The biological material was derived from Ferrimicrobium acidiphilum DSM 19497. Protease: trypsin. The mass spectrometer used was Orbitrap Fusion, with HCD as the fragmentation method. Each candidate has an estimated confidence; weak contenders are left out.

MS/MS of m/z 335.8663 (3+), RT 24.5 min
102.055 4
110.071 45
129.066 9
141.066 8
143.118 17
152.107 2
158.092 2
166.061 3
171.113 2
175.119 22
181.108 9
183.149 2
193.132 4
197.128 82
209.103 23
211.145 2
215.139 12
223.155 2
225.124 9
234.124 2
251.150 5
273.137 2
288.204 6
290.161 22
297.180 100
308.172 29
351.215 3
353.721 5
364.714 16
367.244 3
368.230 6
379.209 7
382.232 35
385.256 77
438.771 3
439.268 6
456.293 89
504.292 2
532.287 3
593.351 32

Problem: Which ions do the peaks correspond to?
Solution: 102.055 [a1]; 110.071 [imm H]; 143.118 [int LG-28]; 158.092 [y1-17]; 171.113 [int LG]; 175.119 [y1]; 181.108 [int HA-28]; 183.149 [int PI-28]; 193.132 [y3^2]; 209.103 [int HA]; 211.145 [int PI]; 215.139 [a2]; 223.155 [int LH-28]; 225.124 [b2-18]; 251.150 [int LH]; 288.204 [y2]; 297.180 [y5^2]; 308.172 [int GLH]; 353.721 [y6^2]; 367.244 [y3-18]; 368.230 [y3-17]; 379.209 [int GLHA]; 382.232 [y7^2]; 385.256 [y3]; 438.771 [y8^2]; 439.268 [y4-17]; 456.293 [y4]; 532.287 [b5-18]; 593.351 [y5]

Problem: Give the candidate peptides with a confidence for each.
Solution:
- ELGLHAPIR (almost certain)

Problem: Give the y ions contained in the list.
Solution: y1, y2, y3, y4, y5, y6, y7 and y8.

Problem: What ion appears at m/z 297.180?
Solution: m/z 297.180 is identified as y5^2, representing the last 5 residues (HAPIR), charge 2+.

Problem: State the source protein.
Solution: DNA-directed RNA polymerase subunit beta' (rpoC, A0A0D8FX28), residues 635 to 643.

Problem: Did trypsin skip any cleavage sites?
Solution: Zero.